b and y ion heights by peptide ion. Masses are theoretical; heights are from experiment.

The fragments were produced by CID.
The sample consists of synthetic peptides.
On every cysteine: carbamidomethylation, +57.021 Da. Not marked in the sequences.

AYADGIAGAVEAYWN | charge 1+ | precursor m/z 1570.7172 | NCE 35
(1252.584,999) = b13
(1438.664,679) = b14
(1089.521,440) = b12
(1018.484,370) = b11
(889.441,310) = b10
(790.373,130) = b9
(980.447,110) = y9
(1150.553,100) = y11
(591.277,60) = b6
(662.314,60) = b7
(909.410,40) = y8
(1336.617,40) = y13
(719.336,20) = b8

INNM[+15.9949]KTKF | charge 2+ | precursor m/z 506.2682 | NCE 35
(423.729,999) = b7(2+)
(489.213,478) = b4
(449.726,464) = y7(2+)
(784.402,267) = y6
(718.355,211) = b6
(228.134,183) = b2
(294.181,169) = y2
(166.086,113) = y1
(392.705,98) = y6(2+)
(395.229,98) = y3
(617.308,70) = b5
(523.324,56) = y4
(846.450,56) = b7
(342.177,42) = b3
(670.359,42) = y5
(898.445,42) = y7
(262.166,14) = y4(2+)

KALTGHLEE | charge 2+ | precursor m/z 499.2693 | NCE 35
(425.743,999) = b8(2+)
(721.436,280) = b7
(608.352,220) = b6
(869.436,200) = y8
(798.399,130) = y7
(361.221,120) = b7(2+)
(685.315,110) = y6
(584.267,80) = y5
(435.222,60) = y8(2+)
(850.478,60) = b8
(277.103,50) = y2
(390.187,50) = y3
(313.223,40) = b3
(414.271,40) = b4
(304.679,30) = b6(2+)
(471.293,30) = b5
(200.139,20) = b2
(527.246,20) = y4
(148.060,10) = y1

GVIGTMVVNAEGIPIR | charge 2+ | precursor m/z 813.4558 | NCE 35
(385.256,999) = y3
(1241.656,969) = b13
(555.361,270) = y5
(869.484,210) = y8
(968.552,200) = y9
(1067.621,140) = y10
(1071.550,140) = b11
(684.404,120) = y6
(757.428,110) = b8
(498.340,100) = y4
(658.359,80) = b7
(755.441,80) = y7
(942.508,80) = b10
(1128.572,80) = b12
(1451.793,70) = b15
(735.411,60) = y14(2+)
(1198.661,60) = y11
(871.471,40) = b9
(559.291,30) = b6
(428.250,20) = b5
(1356.730,20) = y13
(678.869,10) = y13(2+)
(784.945,10) = y15(2+)
(1299.709,10) = y12

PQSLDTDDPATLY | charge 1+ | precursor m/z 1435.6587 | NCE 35
(872.363,999) = b8
(1254.585,559) = b12
(757.336,250) = b7
(1123.515,170) = y10
(1141.501,170) = b11
(1040.453,120) = b10
(541.262,110) = b5
(564.303,50) = y5
(1210.547,50) = y11
(642.309,40) = b6
(895.404,30) = y8
(679.330,10) = y6
(1010.431,10) = y9